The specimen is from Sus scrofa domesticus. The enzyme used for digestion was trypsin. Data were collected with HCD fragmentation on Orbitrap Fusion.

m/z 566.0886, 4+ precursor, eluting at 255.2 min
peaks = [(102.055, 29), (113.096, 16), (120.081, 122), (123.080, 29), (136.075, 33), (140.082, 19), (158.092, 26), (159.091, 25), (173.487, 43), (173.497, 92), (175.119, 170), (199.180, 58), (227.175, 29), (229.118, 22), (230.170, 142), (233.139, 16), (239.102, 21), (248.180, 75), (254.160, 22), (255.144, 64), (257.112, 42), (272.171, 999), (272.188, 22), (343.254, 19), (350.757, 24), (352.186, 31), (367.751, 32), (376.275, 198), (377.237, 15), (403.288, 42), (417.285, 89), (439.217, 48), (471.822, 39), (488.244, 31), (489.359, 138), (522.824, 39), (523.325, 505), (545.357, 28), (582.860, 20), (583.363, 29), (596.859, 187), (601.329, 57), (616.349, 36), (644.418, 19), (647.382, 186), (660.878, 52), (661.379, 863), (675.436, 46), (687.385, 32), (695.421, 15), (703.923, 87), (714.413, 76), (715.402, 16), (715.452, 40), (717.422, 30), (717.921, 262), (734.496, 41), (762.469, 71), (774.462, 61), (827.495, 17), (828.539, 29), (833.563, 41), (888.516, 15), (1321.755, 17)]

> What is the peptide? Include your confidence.
- [+229.1629]-FK[+229.1629]VPDFELLLLTDPR (prob. 99%)

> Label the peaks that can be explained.
immonium E at 102.055, immonium F at 120.081, y1-NH3 at 158.092, y1 at 175.119, internal LL-CO at 199.180, internal LL at 227.175, tag ion at 230.170, y2-H2O at 254.160, y2-NH3 at 255.144, y2 at 272.171, b2^2+ at 367.751, b1 at 377.237, b3^2+ at 417.285, y4 at 488.244, b5^2+ at 523.325, b6^2+ at 596.859, y5 at 601.329, b7^2+ at 661.379, y6 at 714.413, b8^2+ at 717.921, b2 at 734.496, b9^2+ at 774.462, y7 at 827.495, b3 at 833.563, b7 at 1321.755

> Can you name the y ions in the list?
y1, y2, y4, y5, y6 and y7.

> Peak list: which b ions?
b1, b2, b3, b5, b6, b7, b8 and b9.

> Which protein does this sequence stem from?
Myozenin 2 (A0A4X1V397), residues 215 to 229 (shared; other genes: 1).